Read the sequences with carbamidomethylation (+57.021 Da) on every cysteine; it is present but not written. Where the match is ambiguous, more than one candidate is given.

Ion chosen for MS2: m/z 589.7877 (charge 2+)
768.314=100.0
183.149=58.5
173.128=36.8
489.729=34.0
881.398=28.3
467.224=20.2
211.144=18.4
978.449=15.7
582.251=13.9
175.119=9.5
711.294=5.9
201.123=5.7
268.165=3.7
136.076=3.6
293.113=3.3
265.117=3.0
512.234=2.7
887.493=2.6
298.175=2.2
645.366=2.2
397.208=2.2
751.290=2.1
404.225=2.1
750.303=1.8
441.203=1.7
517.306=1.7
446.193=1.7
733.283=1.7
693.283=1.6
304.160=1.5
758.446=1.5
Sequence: SLPLGEDYER
Probability: 0.99
Mods: none; Error: -0.6 ppm; Source protein: Centrosome and spindle pole-associated protein 1 (CSPP1, Q1MSJ5); Position in protein: 109-118; Neutral mass: 1177.561 Da; Order taken from the database: S1-L2
Assignments: 175.12 is y1 +R, 304.16 is y2 +E, 467.22 is y3 +Y, 582.25 is y4 +D, 711.29 is y5 +E, 768.31 is y6 +G, 881.40 is y7 +L, 441.20 is y7 2+, 978.45 is y8 +P, 489.73 is y8 2+, 201.12 is b2 +SL, 298.18 is b3 +P, 693.28 is y5-H2O, 750.30 is y6-H2O, 751.29 is y6-NH3, 173.13 is a2, 183.15 is int(LP-CO), 211.14 is int(LP), 265.12 is int(YE-CO), 268.17 is int(PLG), 293.11 is int(YE), 397.21 is int(PLGE), 512.23 is int(PLGED), 136.08 is imm Y

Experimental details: Sample: Homo sapiens. Fragmentation used: HCD.